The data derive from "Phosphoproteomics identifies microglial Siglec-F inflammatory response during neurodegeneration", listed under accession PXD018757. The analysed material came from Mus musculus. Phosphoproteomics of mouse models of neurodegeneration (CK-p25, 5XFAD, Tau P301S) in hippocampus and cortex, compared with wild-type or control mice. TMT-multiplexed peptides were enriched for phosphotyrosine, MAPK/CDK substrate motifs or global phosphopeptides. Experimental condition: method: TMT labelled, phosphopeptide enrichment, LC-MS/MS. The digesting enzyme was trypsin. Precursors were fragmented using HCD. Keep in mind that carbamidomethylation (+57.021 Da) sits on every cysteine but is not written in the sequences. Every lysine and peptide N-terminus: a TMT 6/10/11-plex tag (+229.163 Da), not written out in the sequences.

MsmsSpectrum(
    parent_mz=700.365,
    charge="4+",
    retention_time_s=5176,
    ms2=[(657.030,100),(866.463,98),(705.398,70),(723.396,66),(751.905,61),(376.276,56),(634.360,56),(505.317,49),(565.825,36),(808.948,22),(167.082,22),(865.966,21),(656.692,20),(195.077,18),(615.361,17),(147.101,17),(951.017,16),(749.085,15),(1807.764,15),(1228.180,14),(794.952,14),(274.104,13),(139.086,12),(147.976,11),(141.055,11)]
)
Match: EEEKGVVTNGLDVS(ph)PAEEK picked at isotope +1
ID confidence: uncertain, 60%
Lower-ranked matches: EEEKGVVT(ph)N(deam)GLDVSPAEEK (outside chance, 20%); EEEKGVVT(ph)NGLDVSPAEEK picked at isotope +1 (outside chance, 5%)
Taxon: Mus musculus; Precursor neutral mass: 2797.431 Da (M+1 peak)
Matched peaks for the leading candidate:
- y1, 376.276
- y2, 505.317
- y3, 634.360
- y4, 705.398
- b6^2+, 565.825
- b7^2+, 615.361